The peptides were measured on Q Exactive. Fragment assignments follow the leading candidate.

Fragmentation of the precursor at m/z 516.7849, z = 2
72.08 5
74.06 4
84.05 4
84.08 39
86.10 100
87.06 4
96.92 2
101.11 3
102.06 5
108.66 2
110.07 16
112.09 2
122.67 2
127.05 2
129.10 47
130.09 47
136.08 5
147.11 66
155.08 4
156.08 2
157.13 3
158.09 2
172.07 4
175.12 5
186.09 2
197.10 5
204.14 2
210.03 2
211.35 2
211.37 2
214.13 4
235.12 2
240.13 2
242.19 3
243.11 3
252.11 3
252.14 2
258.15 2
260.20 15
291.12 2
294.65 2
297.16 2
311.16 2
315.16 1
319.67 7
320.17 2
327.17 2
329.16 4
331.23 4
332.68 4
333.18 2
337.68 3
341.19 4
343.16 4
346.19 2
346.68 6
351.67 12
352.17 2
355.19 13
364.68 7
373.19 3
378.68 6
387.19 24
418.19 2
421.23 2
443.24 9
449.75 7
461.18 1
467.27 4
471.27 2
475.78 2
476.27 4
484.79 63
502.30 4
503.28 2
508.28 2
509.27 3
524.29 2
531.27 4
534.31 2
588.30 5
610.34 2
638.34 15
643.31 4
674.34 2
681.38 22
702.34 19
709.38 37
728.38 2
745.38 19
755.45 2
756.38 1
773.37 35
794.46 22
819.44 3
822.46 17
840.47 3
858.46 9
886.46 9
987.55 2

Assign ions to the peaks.
| m/z | ion |
|---|---|
| 86.10 | L/I immonium |
| 147.11 | y1 |
| 484.79 | precursor-CH4SO++ |
| 130.09 | y1-NH3 |
| 129.10 | y1-H2O |
| 84.08 | K-NH3 immonium |
| 709.38 | b8-CH4SO |
| 773.37 | b8 |
| 387.19 | b8++ |
| 702.34 | b7 |
| 745.38 | a8 |
| 822.46 | b9-CH4SO |
| 638.34 | b7-CH4SO |
| 260.20 | y2 |
| 351.67 | b7++ |
| 858.46 | a9 |
| 886.46 | b9 |
| 378.68 | b8-NH3++ |
| 197.10 | b2-NH3 |
| 588.30 | b6 |
| 531.27 | b5 |
| 467.27 | b5-CH4SO |
| 87.06 | N immonium |
| 343.16 | b7-NH3++ |
| 172.07 | int. GN |
| 214.13 | b2 |
| 331.23 | y3 |
| 502.30 | y5 |
| 819.44 | y8 |
| 243.11 | int. GNA |
| 242.19 | y2-H2O |
| 101.11 | K immonium |
| 294.65 | b6++ |
| 352.17 | b7++ isotope |
| 418.19 | b4 |
| 508.28 | precursor-NH3++ |
| 755.45 | y8-CH4SO |
| 674.34 | a7 |
| 524.29 | b6-CH4SO |
| 112.09 | R-NH3 immonium |
| 186.09 | int. NA |
| 503.28 | a5 |
| 158.09 | int. NA-CO |

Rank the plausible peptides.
{"GRGM(ox)LGNAIK": "confident"}